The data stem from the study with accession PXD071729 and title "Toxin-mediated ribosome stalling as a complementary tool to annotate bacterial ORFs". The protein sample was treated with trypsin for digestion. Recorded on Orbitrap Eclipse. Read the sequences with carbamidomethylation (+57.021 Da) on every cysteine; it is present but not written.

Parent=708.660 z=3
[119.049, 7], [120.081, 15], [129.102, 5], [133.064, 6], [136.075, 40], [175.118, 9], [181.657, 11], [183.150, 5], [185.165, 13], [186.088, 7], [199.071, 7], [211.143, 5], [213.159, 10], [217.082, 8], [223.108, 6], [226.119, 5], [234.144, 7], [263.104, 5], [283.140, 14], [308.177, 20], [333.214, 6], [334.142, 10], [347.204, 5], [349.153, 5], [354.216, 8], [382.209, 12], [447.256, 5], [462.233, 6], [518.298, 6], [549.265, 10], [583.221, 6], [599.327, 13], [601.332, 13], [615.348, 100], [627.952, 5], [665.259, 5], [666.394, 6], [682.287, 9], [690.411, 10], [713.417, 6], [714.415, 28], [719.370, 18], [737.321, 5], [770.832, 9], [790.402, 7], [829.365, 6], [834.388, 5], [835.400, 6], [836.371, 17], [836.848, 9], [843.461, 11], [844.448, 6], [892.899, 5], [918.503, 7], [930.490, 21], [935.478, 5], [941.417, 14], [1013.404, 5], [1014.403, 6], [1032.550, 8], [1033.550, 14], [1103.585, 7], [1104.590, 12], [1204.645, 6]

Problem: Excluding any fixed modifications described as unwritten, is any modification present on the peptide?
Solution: Yes. Modification entry: oxidation on M5.

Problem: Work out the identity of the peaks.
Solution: {"imm. F": 120.081, "y1-H2O": 129.102, "imm. Y": 136.075, "b2": 186.088, "internal-SE-H2O": 199.071, "internal-SE": 217.082, "y2": 234.144, "internal-FD": 263.104, "internal-PAN": 283.140, "y6^2": 308.177, "y3": 333.214, "internal-SM(ox)V": 334.142, "b3": 349.153, "internal-VPAN": 382.209, "y4": 447.256, "y5": 518.298, "b5": 583.221, "y6": 615.348, "b6-NH3": 665.259, "b6": 682.287, "y7": 714.415, "b7": 829.365, "y8": 843.461, "y9": 930.490, "b9-H2O": 1013.404, "b9-H2O+i": 1014.403}

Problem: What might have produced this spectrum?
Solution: ANYSM(ox)VFDSYSEVPANVSK [0.99]

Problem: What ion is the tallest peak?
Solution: The peak at m/z 615.348 belongs to y6, i.e. the last 6 residues (PANVSK), charge 1+.

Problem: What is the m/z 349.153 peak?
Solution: m/z 349.153: b3, the first 3 residues (ANY), charge 1+.